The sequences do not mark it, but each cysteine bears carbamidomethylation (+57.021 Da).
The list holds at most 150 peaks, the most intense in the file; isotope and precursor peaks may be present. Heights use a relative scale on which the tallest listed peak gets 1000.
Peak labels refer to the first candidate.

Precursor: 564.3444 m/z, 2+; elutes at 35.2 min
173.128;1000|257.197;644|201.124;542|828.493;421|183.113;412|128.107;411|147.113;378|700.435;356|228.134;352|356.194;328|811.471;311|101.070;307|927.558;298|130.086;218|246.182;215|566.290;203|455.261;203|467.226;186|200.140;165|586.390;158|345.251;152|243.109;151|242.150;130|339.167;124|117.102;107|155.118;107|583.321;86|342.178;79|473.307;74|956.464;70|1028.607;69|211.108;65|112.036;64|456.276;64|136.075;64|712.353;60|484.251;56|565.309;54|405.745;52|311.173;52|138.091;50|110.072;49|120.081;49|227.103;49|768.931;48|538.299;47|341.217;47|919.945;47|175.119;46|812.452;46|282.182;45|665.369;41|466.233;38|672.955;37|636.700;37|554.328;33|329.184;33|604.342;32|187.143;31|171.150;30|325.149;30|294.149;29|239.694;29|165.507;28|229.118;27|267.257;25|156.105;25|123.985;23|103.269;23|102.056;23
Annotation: imm Q at 101.070 | y1-NH3+ at 130.086 | y1+ at 147.113 | a2+ at 173.128 | b2-H2O+ at 183.113 | internal VQ-CO at 200.140 | b2+ at 201.124 | internal VQ at 228.134 | internal LQ at 242.150 | internal QN at 243.109 | y2+ at 246.182 | b3-H2O+ at 282.182 | internal TVQ-H2O at 311.173 | internal TVQ at 329.184 | internal LQV at 341.217 | internal VQN at 342.178 | y3+ at 345.251 | internal QNL at 356.194 | internal VQNL at 455.261 | y4-NH3+ at 456.276 | y4+ at 473.307 | internal QNLQ at 484.251 | y5+ at 586.390 | y6+ at 700.435 | y7-NH3+ at 811.471 | y7+ at 828.493 | y8+ at 927.558 | y9+ at 1028.607
Leading candidate: VTVQNLQVVK (prob. 99%)
Modified residues: none | Elemental formula: C50H90N14O15 | Precursor mass error: +2.9 ppm | Bonds covered: 9 of 9 | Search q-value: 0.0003 | Observed mass: 1126.674 Da

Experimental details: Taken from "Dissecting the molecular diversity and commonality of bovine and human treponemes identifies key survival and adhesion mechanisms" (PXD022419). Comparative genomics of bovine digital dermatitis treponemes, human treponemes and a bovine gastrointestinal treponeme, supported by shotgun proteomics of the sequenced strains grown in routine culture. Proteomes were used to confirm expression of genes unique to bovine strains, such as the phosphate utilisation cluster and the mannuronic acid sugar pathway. Recorded for this sample: organism: Treponema pedis; material: cell pellet. Digestion was done with trypsin. Note that the instrument was Q Exactive.